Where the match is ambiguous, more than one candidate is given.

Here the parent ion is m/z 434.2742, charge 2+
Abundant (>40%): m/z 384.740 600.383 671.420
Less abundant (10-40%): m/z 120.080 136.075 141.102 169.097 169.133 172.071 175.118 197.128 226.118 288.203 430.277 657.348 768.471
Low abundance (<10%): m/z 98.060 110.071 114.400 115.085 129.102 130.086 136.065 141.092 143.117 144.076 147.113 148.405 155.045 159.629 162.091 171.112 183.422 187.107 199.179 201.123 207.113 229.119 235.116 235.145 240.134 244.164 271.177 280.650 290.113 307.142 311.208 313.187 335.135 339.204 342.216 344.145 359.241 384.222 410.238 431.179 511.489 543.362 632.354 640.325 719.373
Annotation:
int PA-CO 141.102
int GL-CO 143.117
int PA 169.097
a2 169.133
int GL 171.112
y1 175.118
b2 197.128
int PAG 226.118
y2-NH3 271.177
y2 288.203
int AGLA 313.187
int PAGL 339.204
y3-NH3 342.216
y3 359.241
y8^2+ 384.740
int PAGLA 410.238
y4 430.277
y5 543.362
y6 600.383
y7 671.420
y8 768.471
Match: VPAGLAALR (very strong, 99%)
Modified residues: none; Molecular formula: C39H70N12O10; Precursor error: +0.1 ppm; Bonds covered: 8 of 8; Source protein: Eukaryotic translation initiation factor 5B (FUN12, P39730); Protein's organism: Saccharomyces cerevisiae; Observed mass: 866.534 Da

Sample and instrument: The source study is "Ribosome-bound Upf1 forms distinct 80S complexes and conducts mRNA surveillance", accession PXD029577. The sample was sourced from Saccharomyces cerevisiae. The sample: method: Orbitrap Fusion Lumos, C-terminal FLAG tag dataset. The protease here was trypsin.